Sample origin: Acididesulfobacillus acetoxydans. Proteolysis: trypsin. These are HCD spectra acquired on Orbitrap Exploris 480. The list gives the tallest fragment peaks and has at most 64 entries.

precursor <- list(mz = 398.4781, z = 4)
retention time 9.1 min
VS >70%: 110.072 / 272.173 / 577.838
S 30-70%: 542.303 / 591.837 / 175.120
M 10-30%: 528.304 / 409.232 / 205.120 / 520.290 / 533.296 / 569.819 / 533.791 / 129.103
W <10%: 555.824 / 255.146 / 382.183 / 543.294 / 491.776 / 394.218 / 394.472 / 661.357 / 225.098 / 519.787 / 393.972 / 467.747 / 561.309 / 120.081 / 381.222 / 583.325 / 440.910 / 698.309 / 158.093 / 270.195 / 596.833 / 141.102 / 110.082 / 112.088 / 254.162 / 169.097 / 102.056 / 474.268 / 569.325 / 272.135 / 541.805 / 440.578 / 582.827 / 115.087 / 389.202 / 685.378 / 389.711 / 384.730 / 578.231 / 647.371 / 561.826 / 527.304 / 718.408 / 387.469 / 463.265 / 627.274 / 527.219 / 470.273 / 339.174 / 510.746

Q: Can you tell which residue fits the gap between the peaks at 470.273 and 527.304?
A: The two peaks differ by 57.031; this matches glycine (G), residue mass 57.021.

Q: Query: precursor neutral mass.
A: 1589.883 Da, calculated as (m/z − 1.00728) × 4.

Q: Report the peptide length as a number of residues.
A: 14 residues long.

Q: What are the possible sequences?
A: RLEAGLREGTVHPR
Confidence in the match: 99%
Other contenders: nothing close

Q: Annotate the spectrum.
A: y1 (175.12), y2 (272.17), y3 (409.23), y3^2 (205.12), y10^2 (561.31), y11^2 (596.83), y12^2 (661.36), b2 (270.20), b4 (470.27), b5 (527.30), b8^2 (463.27), b9^2 (491.78), b10^2 (542.30), b11^2 (591.84), b12^3 (440.58), y1-NH3 (158.09), y2-H2O (254.16), y2-NH3 (255.15), y7-H2O^2 (389.20), y8-NH3^2 (467.75), b3-H2O (381.22), b10-H2O^2 (533.30), b10-NH3^2 (533.79), b11-H2O^2 (582.83), b11-NH3^2 (583.33), parent-H2O^4 (393.97), parent-NH3^4 (394.22), imm E (102.06), imm H (110.07), imm R-NH3 (112.09), parent-NH3^4+i (394.47), b12^3+i (440.91)

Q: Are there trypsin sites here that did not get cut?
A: Cleavage was missed after R1 and R7, for a total of 2.

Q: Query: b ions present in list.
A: b2, b4, b5, b8, b9, b10, b11 and b12.

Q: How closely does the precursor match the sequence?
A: Taking 398.4760 as the calculated m/z, the error equals +5.2 ppm.